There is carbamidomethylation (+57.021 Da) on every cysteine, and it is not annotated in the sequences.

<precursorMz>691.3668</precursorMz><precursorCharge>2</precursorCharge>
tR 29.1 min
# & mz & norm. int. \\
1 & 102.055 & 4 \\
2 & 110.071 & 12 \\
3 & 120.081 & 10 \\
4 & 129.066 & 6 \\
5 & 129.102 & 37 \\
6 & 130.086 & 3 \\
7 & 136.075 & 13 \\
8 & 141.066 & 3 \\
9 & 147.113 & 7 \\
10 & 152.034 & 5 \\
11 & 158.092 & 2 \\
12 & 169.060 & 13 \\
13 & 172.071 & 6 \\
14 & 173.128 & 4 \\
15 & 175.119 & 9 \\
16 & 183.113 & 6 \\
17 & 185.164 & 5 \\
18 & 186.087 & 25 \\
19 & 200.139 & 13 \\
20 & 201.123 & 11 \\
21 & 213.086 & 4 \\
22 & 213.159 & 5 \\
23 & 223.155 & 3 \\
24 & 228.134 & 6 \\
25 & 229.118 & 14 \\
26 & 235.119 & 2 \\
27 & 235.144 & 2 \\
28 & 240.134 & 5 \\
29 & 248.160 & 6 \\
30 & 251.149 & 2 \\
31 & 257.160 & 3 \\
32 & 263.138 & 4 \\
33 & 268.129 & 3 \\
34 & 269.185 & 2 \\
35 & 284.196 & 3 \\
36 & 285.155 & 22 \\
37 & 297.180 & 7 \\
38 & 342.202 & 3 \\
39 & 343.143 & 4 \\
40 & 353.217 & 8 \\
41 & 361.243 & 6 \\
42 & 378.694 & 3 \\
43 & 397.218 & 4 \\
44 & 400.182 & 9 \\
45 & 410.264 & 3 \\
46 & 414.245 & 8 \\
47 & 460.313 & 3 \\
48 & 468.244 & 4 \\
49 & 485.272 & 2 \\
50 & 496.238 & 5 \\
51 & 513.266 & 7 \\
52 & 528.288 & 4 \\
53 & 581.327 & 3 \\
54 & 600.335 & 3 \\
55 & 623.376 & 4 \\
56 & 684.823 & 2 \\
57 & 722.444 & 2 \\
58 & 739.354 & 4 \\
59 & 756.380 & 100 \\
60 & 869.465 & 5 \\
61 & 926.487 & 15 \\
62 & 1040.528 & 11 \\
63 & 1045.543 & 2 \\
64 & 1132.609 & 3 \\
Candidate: LDINGLPMNPAAR, 99%
Mods: none; Molecular formula: C59H100N18O18S; Mass error: +0.5 ppm; Matched intensity: 48%; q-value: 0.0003; Species: Acetivibrio thermocellus; Observed mass: 1380.719 Da; Stretches of unproven order: L1-D2, P7-M8, P10-A12
Matched peaks:
- y1, 175.119
- y4, 414.245
- y5, 528.288
- y7, 756.380
- y7^2, 378.694
- y8, 869.465
- y9, 926.487
- y10, 1040.528
- b2, 229.118
- b3, 342.202
- b5, 513.266
- y1-17, 158.092
- y4-17, 397.218
- y7-17, 739.354
- b5-17, 496.238
- a2, 201.123
- a5, 485.272
- int PAA, 240.134
- int ING, 285.155
- int PMN, 343.143
- int DING, 400.182

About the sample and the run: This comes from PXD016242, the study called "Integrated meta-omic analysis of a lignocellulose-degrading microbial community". Recorded for this sample: organism: SEM1b microbial consortium (Ruminiclostridium thermocellum, Coprothermobacter proteolyticus, Methanothermobacter thermautotrophicus and others); material: cells from culture; medium: spruce cellulose medium; time: 13 h. The proteins underwent trypsin digestion. Fragmentation by HCD; spectra measured on Q Exactive.